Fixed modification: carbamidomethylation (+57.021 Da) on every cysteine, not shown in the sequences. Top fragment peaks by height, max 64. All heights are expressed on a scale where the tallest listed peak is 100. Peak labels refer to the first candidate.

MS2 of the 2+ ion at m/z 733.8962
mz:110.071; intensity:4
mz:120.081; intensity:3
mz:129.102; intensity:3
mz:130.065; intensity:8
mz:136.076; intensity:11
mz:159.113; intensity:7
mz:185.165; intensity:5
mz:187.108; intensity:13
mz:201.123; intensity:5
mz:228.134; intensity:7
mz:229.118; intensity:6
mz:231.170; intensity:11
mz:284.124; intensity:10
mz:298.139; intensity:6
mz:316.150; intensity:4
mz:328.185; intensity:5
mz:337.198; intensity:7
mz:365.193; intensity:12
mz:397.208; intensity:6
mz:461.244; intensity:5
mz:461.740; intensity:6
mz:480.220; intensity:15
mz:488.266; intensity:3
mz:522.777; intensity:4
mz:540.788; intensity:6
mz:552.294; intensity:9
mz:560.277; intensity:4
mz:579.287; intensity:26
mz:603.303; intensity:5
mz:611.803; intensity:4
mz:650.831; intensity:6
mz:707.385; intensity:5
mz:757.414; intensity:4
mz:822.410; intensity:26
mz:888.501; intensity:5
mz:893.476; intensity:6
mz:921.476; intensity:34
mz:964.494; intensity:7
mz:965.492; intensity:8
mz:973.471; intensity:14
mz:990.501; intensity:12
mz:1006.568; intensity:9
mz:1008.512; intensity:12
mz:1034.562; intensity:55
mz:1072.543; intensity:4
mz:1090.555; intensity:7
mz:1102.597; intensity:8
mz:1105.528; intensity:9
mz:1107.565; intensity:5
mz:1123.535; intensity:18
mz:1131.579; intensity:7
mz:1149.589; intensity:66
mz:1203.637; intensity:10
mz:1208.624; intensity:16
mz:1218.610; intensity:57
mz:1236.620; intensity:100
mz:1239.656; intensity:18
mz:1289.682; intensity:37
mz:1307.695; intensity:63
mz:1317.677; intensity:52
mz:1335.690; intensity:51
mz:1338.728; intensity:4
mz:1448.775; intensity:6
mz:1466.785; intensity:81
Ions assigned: H immonium 110.07, int. SV-CO 159.11, int. SV 187.11, int. LD-CO 201.12, b3+ 228.13, int. LD 229.12, y2+ 231.17, int. LDS-H2O 298.14, int. LDS 316.15, int. DVL 328.19, a4+ 337.20, b4+ 365.19, b9++ 461.24, b5+ 480.22, b6+ 579.29, b7+ 707.39, b8+ 822.41, y8+ 888.50, b9+ 921.48, a10+ 1006.57, b10+ 1034.56, y10+ 1102.60, b11-H2O+ 1131.58, b11+ 1149.59, a12+ 1208.62, b12-H2O+ 1218.61, b12+ 1236.62, y11+ 1239.66, a13+ 1307.70, b13-H2O+ 1317.68, b13+ 1335.69, y12+ 1338.73, precursor+ 1466.79
ID: GAVHDVKDVLDSVL
Confidence: 0.99
Other possibilities: none in contention
Formula: C64H107N17O22 | Calculated mass: 1465.7777 Da | Mass error: +0.1 ppm | Backbone bonds with an ion: 12 of 13 | Protein: Dermcidin (DCD, P81605) | Location: 97-110 | Precursor neutral mass: 1465.778 Da | Order not shown by the fragments: G1-A2

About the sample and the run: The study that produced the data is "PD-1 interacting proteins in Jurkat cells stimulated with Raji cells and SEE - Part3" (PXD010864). Origin (species): Homo sapiens. Enzyme used for proteolysis: trypsin. For these measurements the instrument was Orbitrap Fusion Lumos. The peak lists were processed by MaxQuant, which moves fragments of known charge to their 1+ m/z.